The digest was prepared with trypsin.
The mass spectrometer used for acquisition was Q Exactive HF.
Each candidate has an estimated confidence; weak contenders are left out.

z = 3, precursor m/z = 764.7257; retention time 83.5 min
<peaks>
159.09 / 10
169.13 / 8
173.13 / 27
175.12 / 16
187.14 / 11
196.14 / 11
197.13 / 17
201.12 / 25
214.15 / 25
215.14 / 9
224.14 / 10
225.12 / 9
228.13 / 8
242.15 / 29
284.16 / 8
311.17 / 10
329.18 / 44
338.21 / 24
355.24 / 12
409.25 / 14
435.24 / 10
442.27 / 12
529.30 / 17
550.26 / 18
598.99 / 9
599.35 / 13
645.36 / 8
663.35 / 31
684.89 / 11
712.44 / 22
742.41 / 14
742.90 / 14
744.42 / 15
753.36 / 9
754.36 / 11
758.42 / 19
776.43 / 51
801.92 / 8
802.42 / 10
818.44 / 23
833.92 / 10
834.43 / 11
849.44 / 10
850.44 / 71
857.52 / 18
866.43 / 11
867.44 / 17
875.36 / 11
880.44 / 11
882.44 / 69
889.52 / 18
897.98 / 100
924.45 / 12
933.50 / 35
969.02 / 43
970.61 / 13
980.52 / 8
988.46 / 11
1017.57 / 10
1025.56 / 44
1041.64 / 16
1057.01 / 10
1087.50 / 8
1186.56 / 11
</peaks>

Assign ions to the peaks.
173.13: a2
175.12: y1
201.12: b2
311.17: b3-H2O
329.18: b3
355.24: int LQL
435.24: y3
442.27: b4
529.30: b5
550.26: y4
599.35: y5-CH4SO
663.35: y5
712.44: y6-CH4SO
758.42: y6-H2O
776.43: y6
801.92: y14-CH4SO++
802.42: y14-CH4SO++ isotope
833.92: y14++
834.43: y14++ isotope
849.44: b9-H2O
850.44: y15-CH4SO++
882.44: y15++
889.52: y7
1017.57: y8

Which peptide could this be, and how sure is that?
- SLQLSPPGSFNM[Oxidation]QIILDM[Oxidation]LR [99%]

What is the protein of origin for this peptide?
Uncharacterized protein (A0A7M7Q3P4), residues 955 to 974.

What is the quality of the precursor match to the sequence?
m/z calculated: 764.7291. Resulting error: -4.4 ppm.

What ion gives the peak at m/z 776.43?
m/z 776.43: y6, the last 6 residues (ILDMLR), charge 1+.